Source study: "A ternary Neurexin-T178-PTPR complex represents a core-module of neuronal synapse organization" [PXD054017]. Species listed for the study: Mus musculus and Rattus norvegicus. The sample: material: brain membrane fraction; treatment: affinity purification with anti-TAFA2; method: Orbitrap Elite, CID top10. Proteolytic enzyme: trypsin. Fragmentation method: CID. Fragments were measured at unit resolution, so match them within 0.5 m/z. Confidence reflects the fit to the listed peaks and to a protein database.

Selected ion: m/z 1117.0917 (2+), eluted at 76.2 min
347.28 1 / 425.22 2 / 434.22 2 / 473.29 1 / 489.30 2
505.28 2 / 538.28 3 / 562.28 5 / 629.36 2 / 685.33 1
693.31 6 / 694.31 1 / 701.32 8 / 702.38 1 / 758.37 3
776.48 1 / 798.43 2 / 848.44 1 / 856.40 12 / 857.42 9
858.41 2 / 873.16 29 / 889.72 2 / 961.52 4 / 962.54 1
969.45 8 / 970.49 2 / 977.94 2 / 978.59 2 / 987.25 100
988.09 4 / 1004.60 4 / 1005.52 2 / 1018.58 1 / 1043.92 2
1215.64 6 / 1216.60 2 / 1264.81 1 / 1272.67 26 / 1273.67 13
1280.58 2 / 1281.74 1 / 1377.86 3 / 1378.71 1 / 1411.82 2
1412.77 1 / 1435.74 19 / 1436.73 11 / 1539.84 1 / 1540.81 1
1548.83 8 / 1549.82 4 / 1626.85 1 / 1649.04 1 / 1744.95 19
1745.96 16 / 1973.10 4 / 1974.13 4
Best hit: FIPMPVLYGVFLYMGASSLK (0.99)
Formula: C109H165N21O25S2 | Error: -1.7 ppm | Intensity explained: 83% | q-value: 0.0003 | Residues the ladder does not order: F1-I2, P3-M4, P5-V6, V10-F11, S18-K20
Explained peaks:
mz,ion
347.28,y3 +SLK
434.22,y4 +S
505.28,y5 +A
562.28,y6 +G
693.31,y7 +M
856.40,y8 +Y
969.45,y9 +L
1215.64,y11 +VF
1272.67,y12 +G
1435.74,y13 +Y
1548.83,y14 +L
1744.95,y16 +PV
873.16,y16++
1973.10,y18 +PM
987.25,y18++
489.30,b4
685.33,b6 +PV
798.43,b7 +L
961.52,b8 +Y
1018.58,b9 +G
1377.86,b12 +VFL
1540.81,b13 +Y
977.94,y18-H2O++
694.31,y7 iso1
962.54,b8 iso1
970.49,y9 iso1
1216.60,y11 iso1
1273.67,y12 iso1
1378.71,b12 iso1
1436.73,y13 iso1
1549.82,y14 iso1
1745.96,y16 iso1